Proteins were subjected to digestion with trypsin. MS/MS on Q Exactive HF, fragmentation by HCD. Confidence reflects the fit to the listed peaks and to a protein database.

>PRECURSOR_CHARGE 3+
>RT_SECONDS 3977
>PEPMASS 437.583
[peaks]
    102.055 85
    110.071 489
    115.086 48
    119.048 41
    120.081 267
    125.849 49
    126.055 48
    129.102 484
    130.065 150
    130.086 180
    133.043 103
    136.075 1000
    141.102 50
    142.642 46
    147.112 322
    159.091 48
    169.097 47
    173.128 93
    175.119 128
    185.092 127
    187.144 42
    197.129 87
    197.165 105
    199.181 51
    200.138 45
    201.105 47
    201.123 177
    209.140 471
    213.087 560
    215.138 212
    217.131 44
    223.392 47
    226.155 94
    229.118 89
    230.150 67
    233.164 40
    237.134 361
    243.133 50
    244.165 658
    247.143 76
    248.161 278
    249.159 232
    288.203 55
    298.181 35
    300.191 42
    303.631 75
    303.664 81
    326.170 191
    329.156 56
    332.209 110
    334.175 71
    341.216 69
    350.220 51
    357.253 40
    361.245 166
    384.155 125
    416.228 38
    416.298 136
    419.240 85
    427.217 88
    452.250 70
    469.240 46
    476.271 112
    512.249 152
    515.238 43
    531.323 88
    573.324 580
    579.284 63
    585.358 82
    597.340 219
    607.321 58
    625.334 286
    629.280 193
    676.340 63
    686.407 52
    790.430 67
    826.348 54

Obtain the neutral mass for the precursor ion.
Neutral mass = 3 × (m/z − 1.00728) = 1309.727 Da.

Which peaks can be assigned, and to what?
y(1) 147.112, y(2) 248.161, y(3) 361.245, y(4) 476.271, y(5) 573.324, y(6) 686.407, b(4) 512.249, b(5) 625.334, y(1)-H2O 129.102, y(1)-NH3 130.086, y(2)-H2O 230.150, b(5)-H2O 607.321, a(5) 597.340, internal-LPD 326.170, internal-GYI 334.175, internal-YGY 384.155, internal-PDIT 427.217, Imm-Y 136.075

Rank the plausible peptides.
KYGYILPDITK
P(correct): 99%
Other candidates: -

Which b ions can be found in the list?
b4 and b5.

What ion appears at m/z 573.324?
You are looking at y(5) at m/z 573.324, which corresponds to the last 5 residues (PDITK), charge 1+.

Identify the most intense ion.
The ion Imm-Y accounts for m/z 136.075: the immonium ion of tyrosine.